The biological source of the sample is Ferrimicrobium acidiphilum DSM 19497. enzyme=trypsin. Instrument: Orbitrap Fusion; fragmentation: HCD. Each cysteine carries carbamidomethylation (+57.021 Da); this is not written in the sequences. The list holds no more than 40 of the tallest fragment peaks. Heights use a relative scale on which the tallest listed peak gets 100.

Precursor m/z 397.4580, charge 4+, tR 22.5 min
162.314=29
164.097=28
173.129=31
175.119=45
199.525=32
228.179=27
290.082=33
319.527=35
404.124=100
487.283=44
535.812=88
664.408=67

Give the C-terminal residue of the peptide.
R, arginine.

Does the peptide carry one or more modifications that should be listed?
No, nothing to report.

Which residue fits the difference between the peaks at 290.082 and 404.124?
The peaks are 114.042 apart, matching asparagine (N) with residue mass 114.043.

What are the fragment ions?
ion	m/z
y1	175.119
y5	664.408
y8++	487.283
y9++	535.812
b2	290.082
b3	404.124

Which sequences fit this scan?
CENLPATHTFLKR (prob. 99%)

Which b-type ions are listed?
b2 and b3.

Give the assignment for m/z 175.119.
The ion y1 gives the peak at m/z 175.119; it corresponds to the last residue (R), charge 1+.

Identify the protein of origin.
maltose alpha-D-glucosyltransferase (treS, A0A0D8FYM6), residues 225 to 237.

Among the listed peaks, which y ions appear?
y1, y5, y8 and y9.